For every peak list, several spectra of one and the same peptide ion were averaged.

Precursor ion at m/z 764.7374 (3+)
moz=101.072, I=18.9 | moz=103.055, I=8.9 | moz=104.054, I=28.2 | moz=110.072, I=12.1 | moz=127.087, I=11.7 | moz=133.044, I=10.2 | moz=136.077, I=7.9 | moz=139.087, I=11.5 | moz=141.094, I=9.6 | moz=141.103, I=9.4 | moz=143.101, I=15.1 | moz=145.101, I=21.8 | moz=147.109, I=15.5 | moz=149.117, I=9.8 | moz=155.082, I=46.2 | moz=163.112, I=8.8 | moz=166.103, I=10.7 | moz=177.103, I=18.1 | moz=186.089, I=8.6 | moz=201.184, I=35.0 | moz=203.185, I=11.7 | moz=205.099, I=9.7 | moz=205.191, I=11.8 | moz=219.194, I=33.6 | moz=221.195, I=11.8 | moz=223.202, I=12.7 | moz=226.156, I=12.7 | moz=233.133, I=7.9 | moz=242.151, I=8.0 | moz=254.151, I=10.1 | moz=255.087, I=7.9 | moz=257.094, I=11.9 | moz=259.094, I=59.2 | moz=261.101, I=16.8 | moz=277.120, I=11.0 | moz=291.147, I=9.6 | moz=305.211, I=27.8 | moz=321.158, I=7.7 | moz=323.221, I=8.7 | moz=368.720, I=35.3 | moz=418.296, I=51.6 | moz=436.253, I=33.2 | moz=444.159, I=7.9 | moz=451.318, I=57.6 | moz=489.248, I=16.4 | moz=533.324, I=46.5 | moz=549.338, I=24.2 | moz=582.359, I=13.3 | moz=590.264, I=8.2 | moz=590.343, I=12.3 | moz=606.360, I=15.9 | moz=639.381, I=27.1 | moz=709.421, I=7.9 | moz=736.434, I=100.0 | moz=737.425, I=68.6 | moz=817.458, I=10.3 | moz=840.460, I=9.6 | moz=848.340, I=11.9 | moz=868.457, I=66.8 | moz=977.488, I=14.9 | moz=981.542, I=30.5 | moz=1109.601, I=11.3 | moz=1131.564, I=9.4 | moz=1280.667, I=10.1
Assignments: y1 = 451.318; y2 = 582.359; y3 = 639.381; y4 = 736.434; y4(2+) = 368.720; b1 = 418.296; b2 = 533.324; b3 = 590.343; b4 = 737.425; b5 = 868.457; b6 = 981.542; b7 = 1109.601; b10 = 1280.667; a4 = 709.421; a5 = 840.460; internal PG-CO = 127.087; internal PG = 155.082; internal GF-CO = 177.103; internal QG = 186.089; internal GF = 205.099; internal IQ = 242.151; internal FE = 277.120; imm(Q) = 101.072; imm(M) = 104.054; intact tag = 305.211
Call: [iTRAQ8plex]-IN[Deamidated]GFMIQGGGFEPGMK[iTRAQ8plex]
Probability correct: 0.99
Chemical formula: C89[13C]14H162N24[15N]2O28S2
Calculated mass: 2291.1904 Da
Explained intensity: 56%
Organism: Escherichia coli
Order not fixed by the main ion series: F11-E12

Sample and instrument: Sample species: Escherichia coli. Fragmentation mode: HCD.